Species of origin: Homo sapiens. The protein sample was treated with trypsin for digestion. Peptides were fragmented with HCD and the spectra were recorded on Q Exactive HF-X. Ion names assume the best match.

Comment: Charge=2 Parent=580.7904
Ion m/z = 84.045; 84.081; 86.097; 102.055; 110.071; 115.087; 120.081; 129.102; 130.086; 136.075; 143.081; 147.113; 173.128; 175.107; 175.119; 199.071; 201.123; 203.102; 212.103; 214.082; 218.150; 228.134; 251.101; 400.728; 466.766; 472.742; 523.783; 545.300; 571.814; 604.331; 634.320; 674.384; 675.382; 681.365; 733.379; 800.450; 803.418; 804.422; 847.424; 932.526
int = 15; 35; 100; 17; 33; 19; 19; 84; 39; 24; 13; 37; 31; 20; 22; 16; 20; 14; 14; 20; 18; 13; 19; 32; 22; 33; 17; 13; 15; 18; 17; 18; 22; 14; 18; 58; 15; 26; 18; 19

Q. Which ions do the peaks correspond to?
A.
m/z 175.119: y(1)
m/z 545.300: y(5)
m/z 733.379: y(7)
m/z 847.424: y(8)
m/z 472.742: y(9)++
m/z 84.045: Imm-E-H2O
m/z 86.097: Imm-L/I
m/z 102.055: Imm-E

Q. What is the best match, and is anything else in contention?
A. LCPNSTGAEIR (99%)

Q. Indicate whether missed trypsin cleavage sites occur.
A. No.